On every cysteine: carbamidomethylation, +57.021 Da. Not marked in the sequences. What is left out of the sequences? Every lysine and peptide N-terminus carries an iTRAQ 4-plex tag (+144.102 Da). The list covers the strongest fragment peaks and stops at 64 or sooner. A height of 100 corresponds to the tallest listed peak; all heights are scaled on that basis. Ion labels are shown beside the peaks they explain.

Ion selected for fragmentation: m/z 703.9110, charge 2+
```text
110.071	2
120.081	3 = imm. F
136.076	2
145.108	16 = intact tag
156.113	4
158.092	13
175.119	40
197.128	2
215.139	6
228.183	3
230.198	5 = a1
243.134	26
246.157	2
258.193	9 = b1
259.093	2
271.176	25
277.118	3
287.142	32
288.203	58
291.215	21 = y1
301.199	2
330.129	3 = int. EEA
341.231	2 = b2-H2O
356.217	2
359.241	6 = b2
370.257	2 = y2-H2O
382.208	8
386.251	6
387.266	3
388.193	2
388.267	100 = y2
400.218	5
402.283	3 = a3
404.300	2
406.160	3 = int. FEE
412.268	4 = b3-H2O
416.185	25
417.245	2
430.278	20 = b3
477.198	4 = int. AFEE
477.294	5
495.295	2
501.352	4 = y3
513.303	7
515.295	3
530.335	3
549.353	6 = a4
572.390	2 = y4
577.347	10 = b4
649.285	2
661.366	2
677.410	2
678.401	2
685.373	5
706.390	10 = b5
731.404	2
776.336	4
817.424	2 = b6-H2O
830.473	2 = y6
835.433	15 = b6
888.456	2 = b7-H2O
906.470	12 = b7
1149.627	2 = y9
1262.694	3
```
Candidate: LTAFEEAIPK [99%]
Mods: only the fixed ones
Precursor error: +1.0 ppm
Bonds covered: 9 of 9
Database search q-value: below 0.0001
Observed mass: 1405.807 Da

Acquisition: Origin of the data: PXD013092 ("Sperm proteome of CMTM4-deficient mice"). Species sampled: Mus musculus. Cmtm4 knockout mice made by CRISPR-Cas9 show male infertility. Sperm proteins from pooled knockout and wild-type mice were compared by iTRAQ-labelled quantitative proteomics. Experimental condition: material: sperm; itraq mix: Cmtm4 knockout and wild type. Digestion: trypsin. For these measurements the instrument was Q Exactive.